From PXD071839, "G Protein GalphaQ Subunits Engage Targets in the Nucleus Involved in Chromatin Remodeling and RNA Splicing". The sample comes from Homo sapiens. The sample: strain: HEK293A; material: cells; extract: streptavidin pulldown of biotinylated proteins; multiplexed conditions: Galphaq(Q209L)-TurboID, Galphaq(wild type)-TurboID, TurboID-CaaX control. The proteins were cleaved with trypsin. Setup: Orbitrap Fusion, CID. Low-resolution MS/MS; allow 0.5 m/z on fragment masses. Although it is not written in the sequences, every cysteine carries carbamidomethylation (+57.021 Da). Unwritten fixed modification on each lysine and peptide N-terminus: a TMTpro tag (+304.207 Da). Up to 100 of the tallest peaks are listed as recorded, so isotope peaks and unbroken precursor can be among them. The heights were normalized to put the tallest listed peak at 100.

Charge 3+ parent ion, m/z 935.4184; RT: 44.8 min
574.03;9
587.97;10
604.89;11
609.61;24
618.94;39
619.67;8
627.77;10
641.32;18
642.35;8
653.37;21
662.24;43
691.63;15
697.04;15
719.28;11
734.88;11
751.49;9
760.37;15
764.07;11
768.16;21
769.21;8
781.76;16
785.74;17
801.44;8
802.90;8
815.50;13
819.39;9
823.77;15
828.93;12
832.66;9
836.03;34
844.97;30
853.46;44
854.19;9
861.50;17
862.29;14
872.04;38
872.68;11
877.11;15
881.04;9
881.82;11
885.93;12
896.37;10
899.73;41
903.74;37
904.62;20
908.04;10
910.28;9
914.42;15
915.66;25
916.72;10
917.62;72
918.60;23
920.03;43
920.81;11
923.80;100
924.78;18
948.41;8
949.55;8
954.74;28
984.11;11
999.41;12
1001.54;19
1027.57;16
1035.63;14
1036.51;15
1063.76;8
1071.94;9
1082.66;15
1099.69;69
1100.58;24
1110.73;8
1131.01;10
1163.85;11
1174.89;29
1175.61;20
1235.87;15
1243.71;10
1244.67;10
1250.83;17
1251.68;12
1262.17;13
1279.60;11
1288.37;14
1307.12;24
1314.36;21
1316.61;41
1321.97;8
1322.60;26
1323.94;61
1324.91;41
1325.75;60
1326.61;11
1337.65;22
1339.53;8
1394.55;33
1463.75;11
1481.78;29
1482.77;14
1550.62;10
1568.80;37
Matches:
* SGQSSYGQHSSGSSQSSGYGQHGSR - 0.99
Modified residues: only the fixed ones | Chemical formula: C106[13C]7H171N37[15N]2O45 | Theoretical neutral mass: 2803.2467 Da | Explained intensity: 24% | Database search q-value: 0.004 | Protein's organism: Homo sapiens | Observed mass: 2803.233 Da
Ion assignments: 917.62 [y18^2], 1099.69 [b8], 853.46 [y17^2], 920.03 [b16-H2O^2], 618.94 [b9^2], 1568.80 [y16], 1481.78 [y15], 1100.58 [b8 iso1], 1337.65 [y13], 861.50 [y8], 1027.57 [y20^2], 1082.66 [b19^2 or b8-NH3], 1035.63 [y10], 1482.77 [y15 iso1], 1243.71 [b22^2], 751.49 [b5], 948.41 [y9]